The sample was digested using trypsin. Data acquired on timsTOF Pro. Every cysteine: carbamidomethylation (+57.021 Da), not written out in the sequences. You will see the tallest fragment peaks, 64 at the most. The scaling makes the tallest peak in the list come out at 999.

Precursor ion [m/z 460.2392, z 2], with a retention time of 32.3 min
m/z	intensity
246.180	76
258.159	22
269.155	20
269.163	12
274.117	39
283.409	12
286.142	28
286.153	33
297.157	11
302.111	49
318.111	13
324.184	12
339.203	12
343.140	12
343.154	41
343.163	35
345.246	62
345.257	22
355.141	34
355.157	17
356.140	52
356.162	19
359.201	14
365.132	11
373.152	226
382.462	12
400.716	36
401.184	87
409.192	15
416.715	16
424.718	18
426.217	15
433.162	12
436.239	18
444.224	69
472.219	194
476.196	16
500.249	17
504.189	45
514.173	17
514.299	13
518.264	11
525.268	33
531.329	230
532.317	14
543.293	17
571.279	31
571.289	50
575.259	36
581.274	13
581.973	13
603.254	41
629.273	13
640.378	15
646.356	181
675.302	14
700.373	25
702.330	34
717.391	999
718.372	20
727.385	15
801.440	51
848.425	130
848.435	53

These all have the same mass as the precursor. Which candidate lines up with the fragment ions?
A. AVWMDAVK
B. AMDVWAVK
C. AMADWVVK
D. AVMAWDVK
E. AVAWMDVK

The peptide is AMADWVVK (C).

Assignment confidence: 99%
Peak assignments: y2 (246.180), y3 (345.246), y4 (531.329), y5 (646.356), y6 (717.391), y6++ (359.201), y7 (848.435), y7++ (424.718), b3 (274.117), y4-NH3 (514.299), y6-NH3 (700.373), int WV-CO (258.159), int WV (286.153), int DW (302.111), int MAD (318.111), int ADW (373.152), int DWV (401.184), int ADWV (472.219), int DWVV (500.249), int MADW (504.189)